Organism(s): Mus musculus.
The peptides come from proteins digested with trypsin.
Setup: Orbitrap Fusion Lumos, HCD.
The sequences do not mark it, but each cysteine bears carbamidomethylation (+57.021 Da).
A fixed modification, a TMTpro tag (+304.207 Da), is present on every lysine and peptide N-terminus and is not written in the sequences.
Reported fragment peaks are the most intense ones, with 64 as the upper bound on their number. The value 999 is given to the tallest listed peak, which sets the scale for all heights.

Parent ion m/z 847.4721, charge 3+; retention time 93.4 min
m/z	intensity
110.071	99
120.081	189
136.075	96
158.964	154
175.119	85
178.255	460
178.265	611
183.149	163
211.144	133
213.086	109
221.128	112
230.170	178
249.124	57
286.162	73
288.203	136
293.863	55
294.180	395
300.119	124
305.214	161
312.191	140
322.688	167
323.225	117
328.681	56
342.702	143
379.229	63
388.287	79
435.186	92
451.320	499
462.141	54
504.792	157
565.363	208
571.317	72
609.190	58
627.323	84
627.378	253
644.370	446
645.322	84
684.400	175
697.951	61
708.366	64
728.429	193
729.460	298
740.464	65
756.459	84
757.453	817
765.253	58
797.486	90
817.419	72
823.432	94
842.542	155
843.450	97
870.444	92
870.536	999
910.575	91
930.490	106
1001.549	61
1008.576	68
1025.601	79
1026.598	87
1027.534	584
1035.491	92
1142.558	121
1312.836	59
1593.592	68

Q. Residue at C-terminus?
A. Arginine [R].

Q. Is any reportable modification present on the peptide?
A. Yes, it has oxidation on M9.

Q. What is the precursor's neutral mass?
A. It is 2539.394 Da, since (m/z − 1.00728) × 3 gives that value.

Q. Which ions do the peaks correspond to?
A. y1 +R at 175.119 | y2 +I at 288.203 | y5 +PLE at 627.378 | y6 +I at 740.464 | y8 +GL at 910.575 | y9 +D at 1025.601 | b2 +HE at 571.317 | b2(2+) at 286.162 | b3 +I at 684.400 | b3(2+) at 342.702 | b4 +I at 797.486 | b6 +QT at 1026.598 | b6-18 at 1008.576 | b6-18(2+) at 504.792 | Imm-H at 110.071 | cleaved tag at 305.214

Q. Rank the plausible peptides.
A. HEIIQTLQM[+15.9949]TDGLIPLEIR (0.99)